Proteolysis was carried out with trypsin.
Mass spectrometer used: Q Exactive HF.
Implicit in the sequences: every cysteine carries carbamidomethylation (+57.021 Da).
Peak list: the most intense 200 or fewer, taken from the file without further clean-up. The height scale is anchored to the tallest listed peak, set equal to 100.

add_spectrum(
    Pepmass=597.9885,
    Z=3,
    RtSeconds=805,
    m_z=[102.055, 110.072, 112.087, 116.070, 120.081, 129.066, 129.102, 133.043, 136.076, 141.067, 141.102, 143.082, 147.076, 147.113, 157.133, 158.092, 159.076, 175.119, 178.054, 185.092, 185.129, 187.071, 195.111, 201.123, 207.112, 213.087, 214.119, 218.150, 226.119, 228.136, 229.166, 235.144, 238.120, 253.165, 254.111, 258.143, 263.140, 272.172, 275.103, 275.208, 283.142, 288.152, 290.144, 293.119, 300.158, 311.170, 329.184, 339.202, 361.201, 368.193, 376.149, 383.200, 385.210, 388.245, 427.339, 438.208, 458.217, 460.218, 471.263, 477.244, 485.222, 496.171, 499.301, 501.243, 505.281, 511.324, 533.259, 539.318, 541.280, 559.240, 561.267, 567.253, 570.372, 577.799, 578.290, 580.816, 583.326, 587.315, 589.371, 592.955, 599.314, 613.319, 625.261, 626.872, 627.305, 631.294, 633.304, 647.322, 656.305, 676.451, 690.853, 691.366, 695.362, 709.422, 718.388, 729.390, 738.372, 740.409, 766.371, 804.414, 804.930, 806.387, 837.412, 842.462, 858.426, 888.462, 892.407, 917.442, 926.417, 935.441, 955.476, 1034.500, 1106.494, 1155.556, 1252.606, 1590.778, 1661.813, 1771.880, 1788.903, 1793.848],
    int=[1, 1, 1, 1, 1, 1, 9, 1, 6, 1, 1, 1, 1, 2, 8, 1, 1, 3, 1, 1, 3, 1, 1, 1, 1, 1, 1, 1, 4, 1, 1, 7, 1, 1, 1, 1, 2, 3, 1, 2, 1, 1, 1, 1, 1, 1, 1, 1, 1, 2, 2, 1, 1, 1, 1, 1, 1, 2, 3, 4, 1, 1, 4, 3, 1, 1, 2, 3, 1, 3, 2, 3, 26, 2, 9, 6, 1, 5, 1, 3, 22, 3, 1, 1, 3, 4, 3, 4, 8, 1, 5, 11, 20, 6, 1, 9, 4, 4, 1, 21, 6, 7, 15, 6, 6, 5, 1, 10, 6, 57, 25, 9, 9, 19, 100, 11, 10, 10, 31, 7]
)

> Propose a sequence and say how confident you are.
- AILNKPDSDEGLTYKK	almost certain

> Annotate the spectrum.
102.055 -> immonium E | 129.102 -> y(1)-H2O+ | 136.076 -> immonium Y | 147.113 -> y(1)+ | 157.133 -> a(2)+ | 185.129 -> b(2)+ | 275.208 -> y(2)+ | 477.244 -> y(8)++ | 533.259 -> b(10)-H2O++ | 539.318 -> y(4)+ | 690.853 -> y(12)++ | 709.422 -> y(6)+ | 804.414 -> y(14)++ | 1155.556 -> y(10)+ | 1252.606 -> y(11)+

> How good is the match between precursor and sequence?
Calculation gives m/z 597.9878, hence an error of +1.2 ppm.

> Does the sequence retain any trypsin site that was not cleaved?
The missed-cleavage count is 1, with no cut after K15.

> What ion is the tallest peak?
The signal at m/z 1252.606 corresponds to y(11)+, namely the last 11 residues (PDSDEGLTYKK), charge 1+.

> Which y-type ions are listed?
y1, y2, y4, y6, y8, y10, y11, y12 and y14.